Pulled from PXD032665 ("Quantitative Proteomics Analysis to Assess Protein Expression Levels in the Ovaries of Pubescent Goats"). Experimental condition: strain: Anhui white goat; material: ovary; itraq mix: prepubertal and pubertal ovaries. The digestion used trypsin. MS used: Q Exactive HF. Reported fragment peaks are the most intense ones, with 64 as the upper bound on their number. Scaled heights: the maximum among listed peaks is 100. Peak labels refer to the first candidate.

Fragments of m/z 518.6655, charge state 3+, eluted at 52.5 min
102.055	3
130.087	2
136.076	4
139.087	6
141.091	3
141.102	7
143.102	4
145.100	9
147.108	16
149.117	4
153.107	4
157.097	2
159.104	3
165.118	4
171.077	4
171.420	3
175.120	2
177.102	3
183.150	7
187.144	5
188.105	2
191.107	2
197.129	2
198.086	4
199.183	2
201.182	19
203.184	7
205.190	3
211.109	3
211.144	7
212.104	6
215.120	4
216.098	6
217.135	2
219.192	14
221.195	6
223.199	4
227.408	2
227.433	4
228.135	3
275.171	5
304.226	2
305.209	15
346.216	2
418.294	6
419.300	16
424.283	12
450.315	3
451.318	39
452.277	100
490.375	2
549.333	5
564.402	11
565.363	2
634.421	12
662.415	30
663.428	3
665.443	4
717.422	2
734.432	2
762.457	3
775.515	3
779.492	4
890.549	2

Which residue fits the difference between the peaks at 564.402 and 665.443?
Gap 101.041: threonine (T), residue mass 101.048.

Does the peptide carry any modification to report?
Yes. The peptide carries the following: an iTRAQ 8-plex tag on the N-terminus and an iTRAQ 8-plex tag on K8.

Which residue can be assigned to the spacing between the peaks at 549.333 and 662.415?
The distance between the peaks is 113.082, which fits the residue mass of leucine or isoleucine (L/I), 113.084.

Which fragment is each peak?
451.32: y1+, 564.40: y2+, 665.44: y3+, 779.49: y4+, 452.28: b1+, 549.33: b2+, 662.42: b3+, 762.46: y4-NH3+, 424.28: a1+, 634.42: a3+, 183.15: internal PL-CO, 198.09: internal NT-H2O, 211.14: internal PL, 216.10: internal NT, 228.14: internal IN

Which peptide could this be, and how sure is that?
[+304.2054]-FPLINTLK[+304.2054] [near certain, 99%]

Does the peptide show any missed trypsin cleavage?
Zero.